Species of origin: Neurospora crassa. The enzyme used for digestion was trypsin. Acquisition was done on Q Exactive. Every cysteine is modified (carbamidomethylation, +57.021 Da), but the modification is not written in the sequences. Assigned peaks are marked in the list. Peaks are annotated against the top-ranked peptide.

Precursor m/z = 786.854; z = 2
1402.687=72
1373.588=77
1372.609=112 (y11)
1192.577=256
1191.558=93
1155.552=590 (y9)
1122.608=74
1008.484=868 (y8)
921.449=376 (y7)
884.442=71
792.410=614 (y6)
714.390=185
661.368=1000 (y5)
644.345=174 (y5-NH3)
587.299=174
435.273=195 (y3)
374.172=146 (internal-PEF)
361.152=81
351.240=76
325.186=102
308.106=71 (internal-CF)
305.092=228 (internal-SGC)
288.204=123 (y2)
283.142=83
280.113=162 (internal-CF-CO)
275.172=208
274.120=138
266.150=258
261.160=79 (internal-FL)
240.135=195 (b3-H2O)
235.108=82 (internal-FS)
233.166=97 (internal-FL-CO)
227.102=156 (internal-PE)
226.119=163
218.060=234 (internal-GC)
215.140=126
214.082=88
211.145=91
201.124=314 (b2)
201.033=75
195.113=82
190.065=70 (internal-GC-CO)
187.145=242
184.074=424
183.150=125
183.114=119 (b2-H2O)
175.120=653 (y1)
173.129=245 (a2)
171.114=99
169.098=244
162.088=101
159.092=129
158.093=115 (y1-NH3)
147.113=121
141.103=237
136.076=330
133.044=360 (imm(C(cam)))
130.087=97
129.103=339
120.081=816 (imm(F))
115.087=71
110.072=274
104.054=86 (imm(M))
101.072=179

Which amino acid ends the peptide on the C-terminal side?
R, arginine.

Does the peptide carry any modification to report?
No modification to report.

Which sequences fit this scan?
LSGCFSEMPEFLR (0.90)

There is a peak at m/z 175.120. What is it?
The ion at m/z 175.120 is y1, corresponding to the last residue (R), charge 1+.